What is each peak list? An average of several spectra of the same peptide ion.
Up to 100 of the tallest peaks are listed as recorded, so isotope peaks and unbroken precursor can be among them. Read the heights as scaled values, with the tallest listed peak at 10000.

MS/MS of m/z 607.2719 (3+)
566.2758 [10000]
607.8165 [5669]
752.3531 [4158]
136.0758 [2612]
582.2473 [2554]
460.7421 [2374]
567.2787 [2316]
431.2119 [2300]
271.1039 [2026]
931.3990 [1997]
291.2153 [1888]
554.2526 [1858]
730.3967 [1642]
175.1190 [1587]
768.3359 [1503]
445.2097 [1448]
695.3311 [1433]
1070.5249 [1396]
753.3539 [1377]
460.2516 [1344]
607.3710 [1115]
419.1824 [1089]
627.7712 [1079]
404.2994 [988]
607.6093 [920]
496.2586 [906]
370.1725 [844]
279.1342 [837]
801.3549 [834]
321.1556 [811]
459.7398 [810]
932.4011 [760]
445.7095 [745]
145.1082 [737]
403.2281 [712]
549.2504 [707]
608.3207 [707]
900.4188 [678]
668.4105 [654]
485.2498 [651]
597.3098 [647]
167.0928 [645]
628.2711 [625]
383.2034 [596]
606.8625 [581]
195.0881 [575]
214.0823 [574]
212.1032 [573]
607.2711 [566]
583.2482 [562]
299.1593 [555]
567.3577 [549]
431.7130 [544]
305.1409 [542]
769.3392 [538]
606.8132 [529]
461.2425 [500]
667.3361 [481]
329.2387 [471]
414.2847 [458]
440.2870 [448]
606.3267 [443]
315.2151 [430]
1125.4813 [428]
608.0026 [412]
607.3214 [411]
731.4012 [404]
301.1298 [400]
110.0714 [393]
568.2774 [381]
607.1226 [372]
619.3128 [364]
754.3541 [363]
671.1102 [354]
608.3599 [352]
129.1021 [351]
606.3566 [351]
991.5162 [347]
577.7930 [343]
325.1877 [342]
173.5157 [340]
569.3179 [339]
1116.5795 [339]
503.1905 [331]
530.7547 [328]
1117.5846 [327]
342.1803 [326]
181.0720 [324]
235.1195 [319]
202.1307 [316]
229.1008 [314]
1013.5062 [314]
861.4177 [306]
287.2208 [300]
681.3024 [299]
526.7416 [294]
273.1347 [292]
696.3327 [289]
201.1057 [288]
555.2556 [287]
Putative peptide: (+144.10)-C(+57.02)NYLGHYSDPMYR, 0.99
Elemental formula: C77[13C]3H114N21[15N]O23S2; Bonds covered: 10 of 12; Order not shown by the fragments: P10-Y12
Labelled peaks: y4 = 566.2758, b5 = 752.3531, imm Y = 136.0758, b3 = 582.2473, y4 M+1 = 567.2787, y7 = 931.3990, a3 = 554.2526, y1 = 175.1190, y6 = 768.3359, b6²⁺ = 445.2097, b4 = 695.3311, b5 M+1 = 753.3539, b2 = 419.1824, b9²⁺ = 627.7712, parent³⁺ M+1 = 607.6093, y2-NH3 = 321.1556, y7 M+1 = 932.4011, b6²⁺ M+1 = 445.7095, whole tag = 145.1082, y4-NH3 = 549.2504, internal GH-CO = 167.0928, b9²⁺ M+1 = 628.2711, internal GH = 195.0881, parent³⁺ = 607.2711, b3 M+1 = 583.2482, b1 = 305.1409, y6 M+1 = 769.3392, a4 = 667.3361, y9 = 1125.4813, internal HY = 301.1298, imm H = 110.0714, y4 M+2 = 568.2774, b5 M+2 = 754.3541, internal HYSD = 503.1905, internal PM = 229.1008, y5 = 681.3024, b7²⁺ = 526.7416, internal HY-CO = 273.1347, b4 M+1 = 696.3327, internal PM-CO = 201.1057, a3 M+1 = 555.2556

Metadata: This one is from Plasmodium falciparum. Fragmentation was carried out by HCD.